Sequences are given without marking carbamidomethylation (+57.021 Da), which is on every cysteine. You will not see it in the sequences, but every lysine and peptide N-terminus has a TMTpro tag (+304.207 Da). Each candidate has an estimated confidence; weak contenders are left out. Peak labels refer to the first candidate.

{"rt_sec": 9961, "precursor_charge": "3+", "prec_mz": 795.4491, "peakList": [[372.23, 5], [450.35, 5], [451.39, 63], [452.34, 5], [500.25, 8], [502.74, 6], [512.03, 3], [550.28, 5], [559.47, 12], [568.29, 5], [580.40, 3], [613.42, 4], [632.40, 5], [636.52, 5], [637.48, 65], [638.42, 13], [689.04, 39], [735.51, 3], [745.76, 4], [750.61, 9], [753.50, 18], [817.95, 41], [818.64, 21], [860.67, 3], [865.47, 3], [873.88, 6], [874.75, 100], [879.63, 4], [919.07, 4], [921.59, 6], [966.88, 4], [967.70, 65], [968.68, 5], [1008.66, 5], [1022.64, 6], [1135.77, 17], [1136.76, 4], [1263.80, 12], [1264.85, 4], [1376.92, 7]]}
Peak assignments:
y1: 451.39
y2: 637.48
y3: 750.61
y4: 879.63
y5: 1008.66
b4: 735.51
b6: 921.59
b7: 1022.64
b7++: 512.03
b8: 1135.77
b9: 1263.80
b9++: 632.40
b10: 1376.92
b10++: 689.04
b11++: 753.50
b12++: 817.95
b13++: 874.75
b14++: 967.70
b8-H2O++: 559.47
y1 isotope: 452.34
y2 isotope: 638.42
b8 isotope: 1136.76
b9 isotope: 1264.85
Candidate: TSLEDATLQIEELWK
Match confidence: 99%
Modifications: only the fixed ones
Elemental formula: C95[13C]14H176N20[15N]4O34
Calculated monoisotopic mass: 2383.3132 Da
Precursor error: +5.1 ppm
Matched intensity: 84%
Bond coverage: 10 of 14
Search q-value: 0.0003
From protein: PMS1 protein homolog 1 (PMS1, P54277)
Position in protein: 596-610
Protein's organism: Homo sapiens
Order taken from the database: T1-E4, D5-A6

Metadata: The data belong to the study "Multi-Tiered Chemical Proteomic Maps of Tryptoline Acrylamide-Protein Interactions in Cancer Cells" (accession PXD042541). Taxon: Homo sapiens. Sample details: strain: Ramos; material: cells. Protease: trypsin. Fragmentation by CID. Fragments were measured at unit resolution, so match them within 0.5 m/z.